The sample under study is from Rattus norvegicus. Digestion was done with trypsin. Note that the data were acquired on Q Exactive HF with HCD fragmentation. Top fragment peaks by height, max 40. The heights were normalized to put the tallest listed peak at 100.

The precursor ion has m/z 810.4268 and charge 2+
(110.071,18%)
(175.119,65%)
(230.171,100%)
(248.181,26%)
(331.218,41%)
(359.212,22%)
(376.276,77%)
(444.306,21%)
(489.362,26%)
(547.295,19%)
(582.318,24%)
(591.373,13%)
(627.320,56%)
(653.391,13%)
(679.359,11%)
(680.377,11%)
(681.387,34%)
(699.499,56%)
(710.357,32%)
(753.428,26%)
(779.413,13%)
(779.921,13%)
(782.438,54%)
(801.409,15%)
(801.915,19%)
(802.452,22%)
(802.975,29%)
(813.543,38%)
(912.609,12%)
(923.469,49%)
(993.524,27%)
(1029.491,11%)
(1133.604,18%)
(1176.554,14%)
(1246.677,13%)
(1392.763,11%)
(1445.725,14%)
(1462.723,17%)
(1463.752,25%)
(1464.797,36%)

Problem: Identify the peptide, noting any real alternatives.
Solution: [TMT6plex]-TIFWTDSHLDR
Est. probability: 0.99
Competing matches: n/a

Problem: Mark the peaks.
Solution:
- imm(H), 110.071
- y1, 175.119
- tag ion, 230.171
- b1, 331.218
- b2, 444.306
- b3, 591.373
- y5, 627.320
- parent-H2O^2, 801.409
- parent-NH3^2, 801.915
- b6, 993.524
- y9, 1176.554
- b10, 1445.725

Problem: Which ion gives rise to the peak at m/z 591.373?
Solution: The peak at m/z 591.373 is the ion b3, which here means the first 3 residues (TIF), charge 1+.

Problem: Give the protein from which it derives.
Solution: Nidogen 1 (Nid1, F1LM84), residues 1033 to 1043.

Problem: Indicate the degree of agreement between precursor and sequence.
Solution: By calculation the m/z is 810.4226, which means an error of +5.2 ppm.